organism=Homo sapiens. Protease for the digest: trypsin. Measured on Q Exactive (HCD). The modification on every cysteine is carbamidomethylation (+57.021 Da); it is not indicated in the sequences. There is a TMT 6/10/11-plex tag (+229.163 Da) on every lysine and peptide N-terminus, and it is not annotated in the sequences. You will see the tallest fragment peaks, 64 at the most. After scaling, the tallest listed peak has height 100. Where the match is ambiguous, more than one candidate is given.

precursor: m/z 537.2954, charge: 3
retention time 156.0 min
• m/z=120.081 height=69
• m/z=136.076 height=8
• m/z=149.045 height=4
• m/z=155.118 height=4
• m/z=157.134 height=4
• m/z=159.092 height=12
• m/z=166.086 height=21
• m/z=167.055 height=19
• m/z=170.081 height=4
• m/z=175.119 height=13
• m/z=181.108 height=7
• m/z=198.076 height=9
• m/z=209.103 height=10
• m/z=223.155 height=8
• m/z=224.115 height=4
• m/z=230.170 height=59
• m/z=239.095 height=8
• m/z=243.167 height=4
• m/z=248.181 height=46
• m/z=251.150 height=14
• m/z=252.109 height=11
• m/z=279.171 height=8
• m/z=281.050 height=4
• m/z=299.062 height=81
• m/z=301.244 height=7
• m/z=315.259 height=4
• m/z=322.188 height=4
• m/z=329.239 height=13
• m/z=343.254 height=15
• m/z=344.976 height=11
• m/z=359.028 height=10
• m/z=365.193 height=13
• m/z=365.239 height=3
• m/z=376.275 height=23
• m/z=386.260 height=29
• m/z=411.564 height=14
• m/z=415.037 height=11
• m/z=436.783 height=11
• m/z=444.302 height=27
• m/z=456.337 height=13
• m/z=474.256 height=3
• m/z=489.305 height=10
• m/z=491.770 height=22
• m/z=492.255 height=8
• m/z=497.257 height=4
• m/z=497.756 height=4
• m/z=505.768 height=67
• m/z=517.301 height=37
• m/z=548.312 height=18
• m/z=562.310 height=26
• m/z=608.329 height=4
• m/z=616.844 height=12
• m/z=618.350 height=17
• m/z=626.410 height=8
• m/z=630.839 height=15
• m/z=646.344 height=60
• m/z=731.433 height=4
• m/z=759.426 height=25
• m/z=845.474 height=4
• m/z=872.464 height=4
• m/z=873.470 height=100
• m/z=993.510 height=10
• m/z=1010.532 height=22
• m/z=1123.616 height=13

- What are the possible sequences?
  VGMEINHLHALF (near certain, 99%)

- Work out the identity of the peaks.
  F immonium 120.081, y1 166.086, internal-HA-28 181.108, internal-HA 209.103, internal-HL-28 223.155, internal-NH-28 224.115, whole tag 230.170, internal-HL 251.150, internal-NH 252.109, y2 279.171, a1 301.244, internal-LHA 322.188, b1 329.239, internal-INH 365.193, b2 386.260, y8-17^2 474.256, a3 489.305, b7-17^2 497.257, b7-17^2 iso1 497.756, b7^2 505.768, b3 517.301, b8^2 562.310, a4 618.350, b9^2 630.839, b4 646.344, a5 731.433, b5 759.426, a6 845.474, b6 873.470, b7-17 993.510, b7 1010.532, b8 1123.616

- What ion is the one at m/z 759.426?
  The peak at m/z 759.426 comes from b5, that is, the first 5 residues (VGMEI), charge 1+.

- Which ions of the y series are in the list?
  y1 and y2.

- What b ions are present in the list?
  b1, b2, b3, b4, b5, b6, b7, b8 and b9.

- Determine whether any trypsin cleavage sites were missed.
  It has none.